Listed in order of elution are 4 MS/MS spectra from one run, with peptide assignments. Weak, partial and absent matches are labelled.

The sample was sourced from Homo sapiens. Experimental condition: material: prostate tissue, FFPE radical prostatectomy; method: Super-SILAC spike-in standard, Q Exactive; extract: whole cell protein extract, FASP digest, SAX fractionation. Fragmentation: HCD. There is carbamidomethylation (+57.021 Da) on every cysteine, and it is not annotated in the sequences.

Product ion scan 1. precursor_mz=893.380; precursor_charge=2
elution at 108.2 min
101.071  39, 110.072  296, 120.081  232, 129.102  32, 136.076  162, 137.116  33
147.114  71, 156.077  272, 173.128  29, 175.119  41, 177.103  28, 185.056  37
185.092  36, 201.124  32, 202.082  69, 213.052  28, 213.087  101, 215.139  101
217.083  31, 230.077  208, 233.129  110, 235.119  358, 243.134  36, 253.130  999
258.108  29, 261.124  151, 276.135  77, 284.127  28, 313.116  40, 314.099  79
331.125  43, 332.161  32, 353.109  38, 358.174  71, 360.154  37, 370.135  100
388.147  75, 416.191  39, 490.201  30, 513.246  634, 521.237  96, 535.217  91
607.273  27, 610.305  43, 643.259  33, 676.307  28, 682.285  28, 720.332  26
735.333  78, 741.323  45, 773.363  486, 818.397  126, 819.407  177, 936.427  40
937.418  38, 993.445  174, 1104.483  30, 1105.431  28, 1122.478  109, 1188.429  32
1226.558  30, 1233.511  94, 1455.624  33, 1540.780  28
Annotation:
  156.077 y1 +H
  253.130 y2 +P
  416.191 y3 +Y
  513.246 y4 +P
  676.307 y5 +Y
  773.363 y6 +P
  936.427 y7 +Y
  993.445 y8 +G
  230.077 b2 +ND
  331.125 b3 +T
  388.147 b4 +G
  535.217 b5 +F
  235.119 y2-18
  1104.483 y9-18
  1233.511 y10-17
  213.052 b2-17
  313.116 b3-18
  314.099 b3-17
  370.135 b4-18
  202.082 a2
  360.154 a4
  217.083 internal DT
  233.129 internal YP-28
  258.108 internal QE
  261.124 internal YP
  276.135 internal FQ
  358.174 internal PYP
  521.237 internal YPYP
  101.071 Q immonium
  110.072 H immonium
  120.081 F immonium
  136.076 Y immonium
Peptide: NDTGFQEGYPYPYPH with an M+1 precursor 70%; NDTGFQ[Deamidated]EGYPYPYPH 20%

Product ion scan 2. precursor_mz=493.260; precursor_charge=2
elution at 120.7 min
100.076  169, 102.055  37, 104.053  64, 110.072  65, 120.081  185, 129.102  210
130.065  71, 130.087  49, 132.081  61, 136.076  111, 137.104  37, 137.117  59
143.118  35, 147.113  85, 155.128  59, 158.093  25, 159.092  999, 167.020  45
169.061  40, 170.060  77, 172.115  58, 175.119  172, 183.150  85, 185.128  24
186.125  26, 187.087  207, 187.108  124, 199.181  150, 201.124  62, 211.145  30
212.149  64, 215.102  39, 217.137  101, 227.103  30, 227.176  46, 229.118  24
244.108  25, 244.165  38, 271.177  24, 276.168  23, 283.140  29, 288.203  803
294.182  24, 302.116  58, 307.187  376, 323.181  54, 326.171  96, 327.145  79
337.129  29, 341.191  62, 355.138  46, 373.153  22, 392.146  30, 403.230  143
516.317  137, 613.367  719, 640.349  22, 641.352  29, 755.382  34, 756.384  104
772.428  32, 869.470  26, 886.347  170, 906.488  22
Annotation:
  175.119 y1 +R
  288.203 y2 +I
  403.230 y3 +D
  516.317 y4 +L
  613.367 y5 +P
  307.187 y5^2+
  373.153 b3 +EGW
  158.093 y1-17
  271.177 y2-17
  169.061 b2-18
  355.138 b3-18
  102.055 a1
  183.150 internal PL-28
  201.124 internal LD-28
  211.145 internal PL
  229.118 internal LD
  244.108 internal GW
  326.171 internal PLD
  159.092 W immonium
Peptide: EGWPLDIR 80%; [Acetyl]-GSWPLDLR 5%

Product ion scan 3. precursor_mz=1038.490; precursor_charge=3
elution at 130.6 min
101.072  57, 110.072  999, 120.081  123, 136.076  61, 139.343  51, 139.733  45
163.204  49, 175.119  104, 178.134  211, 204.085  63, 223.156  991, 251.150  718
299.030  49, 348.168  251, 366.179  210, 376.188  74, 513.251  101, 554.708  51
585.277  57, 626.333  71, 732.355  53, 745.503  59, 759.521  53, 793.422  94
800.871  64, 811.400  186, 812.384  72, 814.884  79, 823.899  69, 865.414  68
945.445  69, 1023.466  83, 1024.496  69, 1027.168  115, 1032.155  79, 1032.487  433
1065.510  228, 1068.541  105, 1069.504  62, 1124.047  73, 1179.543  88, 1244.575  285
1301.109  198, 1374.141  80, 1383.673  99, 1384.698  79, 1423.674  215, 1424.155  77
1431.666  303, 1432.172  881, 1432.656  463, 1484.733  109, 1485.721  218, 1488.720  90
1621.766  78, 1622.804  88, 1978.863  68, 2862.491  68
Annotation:
  175.119 y1 +R
  793.422 y7
  1068.541 y9 +FQ
  1383.673 y11 +WE
  1484.733 y12 +T
  1621.766 y13 +H
  811.400 y13^2+
  1065.510 y18^2+
  1244.575 y21^2+ +N[Deamidated]QD
  1301.109 y22^2+ +L
  1432.172 y24^2+ +DF
  1488.720 y25^2+ +I
  251.150 b2 +HI
  366.179 b3 +D
  513.251 b4 +F
  626.333 b5 +L
  585.277 b10^2+
  1023.466 b17^2+
  1423.674 y24-17^2+
  348.168 b3-18
  223.156 a2
  1032.487 precursor-18^3+
  376.188 internal IDF
  101.072 Q immonium
  110.072 H immonium
  120.081 F immonium
Peptide: HIDFLN[Deamidated]QDNAVSHHTWEFQTSSPVFR 50%; HIDFLNQ[Deamidated]DNAVSHHTWEFQTSSPVFR 35%

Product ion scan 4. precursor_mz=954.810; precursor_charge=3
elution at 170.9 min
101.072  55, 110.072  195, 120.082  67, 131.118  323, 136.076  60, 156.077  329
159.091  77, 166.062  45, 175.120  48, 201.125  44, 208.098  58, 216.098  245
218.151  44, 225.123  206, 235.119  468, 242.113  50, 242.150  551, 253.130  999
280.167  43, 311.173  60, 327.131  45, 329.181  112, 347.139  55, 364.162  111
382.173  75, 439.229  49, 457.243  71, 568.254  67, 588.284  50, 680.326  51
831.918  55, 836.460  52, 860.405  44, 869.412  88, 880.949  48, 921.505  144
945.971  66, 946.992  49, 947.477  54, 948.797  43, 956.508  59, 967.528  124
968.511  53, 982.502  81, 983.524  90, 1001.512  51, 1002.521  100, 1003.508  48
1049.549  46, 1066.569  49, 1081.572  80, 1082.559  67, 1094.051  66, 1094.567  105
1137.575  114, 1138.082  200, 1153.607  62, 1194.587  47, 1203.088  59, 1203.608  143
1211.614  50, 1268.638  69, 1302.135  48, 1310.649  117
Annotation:
  156.077 y1 +H
  253.130 y2 +P
  382.173 y3 +E
  568.254 y4 +W
  869.412 y7 +STL
  982.502 y8 +L
  1081.572 y9 +V
  831.918 y14^2+
  1094.567 y19^2+
  1138.082 y20^2+ +S
  1203.608 y21^2+ +M
  242.150 b2 +LQ
  329.181 b3 +S
  457.243 b4 +Q
  588.284 b5 +M
  860.405 b8 +SGQ
  235.119 y2-18
  364.162 y3-18
  1194.587 y21-18^2+
  1302.135 y23-18^2+
  225.123 b2-17
  311.173 b3-18
  439.229 b4-18
  1082.559 b20-18^2+
  948.797 precursor-18^3+
  201.125 internal LS
  216.098 internal QS
  347.139 internal SQM
  101.072 Q immonium
  110.072 H immonium
  159.091 W immonium
Peptide: LQSQMSGQQLVEQ[Deamidated]SHVVLSTLWEPH 30%; LQSQMSGQQ[Deamidated]LVEQSHVVLSTLWEPH 25%; LQSQMSGQ[Deamidated]QLVEQSHVVLSTLWEPH 25%; LQSQMSGQQLVEQSHVVLSTLWEPH with an M+1 precursor 20%